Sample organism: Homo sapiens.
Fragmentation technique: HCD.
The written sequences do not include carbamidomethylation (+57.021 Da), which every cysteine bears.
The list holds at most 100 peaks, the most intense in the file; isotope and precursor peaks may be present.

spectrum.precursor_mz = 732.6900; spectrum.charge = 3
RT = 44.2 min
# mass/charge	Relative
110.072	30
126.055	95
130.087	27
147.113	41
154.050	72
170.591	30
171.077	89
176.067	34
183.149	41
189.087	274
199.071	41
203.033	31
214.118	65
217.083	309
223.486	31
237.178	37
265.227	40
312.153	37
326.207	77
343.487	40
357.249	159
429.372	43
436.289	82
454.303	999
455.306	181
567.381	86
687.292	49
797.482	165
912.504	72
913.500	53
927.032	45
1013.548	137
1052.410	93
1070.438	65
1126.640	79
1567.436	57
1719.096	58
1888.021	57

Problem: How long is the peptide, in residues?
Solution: 19 residues long.

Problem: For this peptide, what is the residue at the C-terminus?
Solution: Lysine, i.e. K.

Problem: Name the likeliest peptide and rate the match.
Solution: SEEDEEHTIITDTELPPLK
Estimated confidence: 99%

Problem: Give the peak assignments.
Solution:
y1: 147.113
y3: 357.249
y4: 454.303
y5: 567.381
y7: 797.482
y8: 912.504
y9: 1013.548
y10: 1126.640
b2: 217.083
b9: 1070.438
y1-NH3: 130.087
y4-H2O: 436.289
b2-H2O: 199.071
b9-H2O: 1052.410
a2: 189.087
imm(H): 110.072
y4 13C: 455.306
y8 13C: 913.500